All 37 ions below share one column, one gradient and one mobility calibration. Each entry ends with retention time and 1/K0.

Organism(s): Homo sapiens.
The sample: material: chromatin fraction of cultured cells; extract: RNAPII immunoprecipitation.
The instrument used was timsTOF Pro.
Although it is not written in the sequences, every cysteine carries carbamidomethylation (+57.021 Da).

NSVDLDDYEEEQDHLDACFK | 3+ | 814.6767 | 27.3 min | 0.960
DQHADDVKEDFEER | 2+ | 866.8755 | 13.5 min | 1.017
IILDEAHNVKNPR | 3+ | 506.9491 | 13.3 min | 0.829
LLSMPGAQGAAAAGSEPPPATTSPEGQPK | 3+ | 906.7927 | 23.9 min | 0.959
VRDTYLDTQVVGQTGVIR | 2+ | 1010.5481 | 24.5 min | 1.170
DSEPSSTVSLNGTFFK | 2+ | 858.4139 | 30.9 min | 1.050
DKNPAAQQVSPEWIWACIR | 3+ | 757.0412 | 37.8 min | 0.878
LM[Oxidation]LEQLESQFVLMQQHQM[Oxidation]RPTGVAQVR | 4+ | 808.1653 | 34.2 min | 0.958
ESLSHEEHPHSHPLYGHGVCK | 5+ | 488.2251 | 8.1 min | 0.791
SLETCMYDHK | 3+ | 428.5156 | 13.9 min | 0.715
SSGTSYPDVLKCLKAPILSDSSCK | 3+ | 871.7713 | 33.8 min | 0.951
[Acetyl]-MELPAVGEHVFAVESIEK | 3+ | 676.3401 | 41.7 min | 0.926
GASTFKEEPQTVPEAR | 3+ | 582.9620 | 13.9 min | 0.816
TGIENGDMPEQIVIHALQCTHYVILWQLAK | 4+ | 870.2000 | 42.8 min | 1.030
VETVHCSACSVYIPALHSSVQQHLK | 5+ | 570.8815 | 22.4 min | 0.866
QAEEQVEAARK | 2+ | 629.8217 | 6.3 min | 0.904
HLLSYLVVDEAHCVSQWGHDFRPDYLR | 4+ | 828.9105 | 36.2 min | 1.011
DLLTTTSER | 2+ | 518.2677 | 17.3 min | 0.830
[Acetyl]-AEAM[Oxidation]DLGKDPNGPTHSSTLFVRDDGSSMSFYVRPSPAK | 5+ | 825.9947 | 27.2 min | 1.013
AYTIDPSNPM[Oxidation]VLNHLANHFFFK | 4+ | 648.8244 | 36.2 min | 0.880
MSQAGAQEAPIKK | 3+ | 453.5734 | 8.1 min | 0.775
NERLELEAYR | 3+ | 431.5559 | 17.5 min | 0.772
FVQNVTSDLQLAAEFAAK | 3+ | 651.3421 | 41.1 min | 0.880
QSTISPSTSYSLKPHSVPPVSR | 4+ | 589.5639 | 18.1 min | 0.911
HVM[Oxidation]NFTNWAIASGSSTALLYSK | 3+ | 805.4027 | 32.7 min | 1.070
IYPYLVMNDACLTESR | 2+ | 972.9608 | 33.8 min | 1.125
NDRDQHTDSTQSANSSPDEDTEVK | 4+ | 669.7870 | 7.4 min | 0.797
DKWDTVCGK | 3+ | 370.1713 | 12.2 min | 0.683
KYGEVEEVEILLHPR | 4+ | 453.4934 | 29.9 min | 0.756
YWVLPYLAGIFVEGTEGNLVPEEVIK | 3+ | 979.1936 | 42.9 min | 1.148
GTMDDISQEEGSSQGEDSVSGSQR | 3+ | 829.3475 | 16.0 min | 0.978
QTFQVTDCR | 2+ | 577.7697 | 14.6 min | 0.858
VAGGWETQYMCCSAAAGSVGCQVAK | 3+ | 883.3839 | 27.0 min | 1.084
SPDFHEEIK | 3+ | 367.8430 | 13.7 min | 0.718
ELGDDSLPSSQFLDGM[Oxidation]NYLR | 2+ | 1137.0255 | 35.2 min | 1.192
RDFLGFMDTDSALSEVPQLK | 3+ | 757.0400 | 39.2 min | 0.898
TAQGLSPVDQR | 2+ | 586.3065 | 12.7 min | 0.872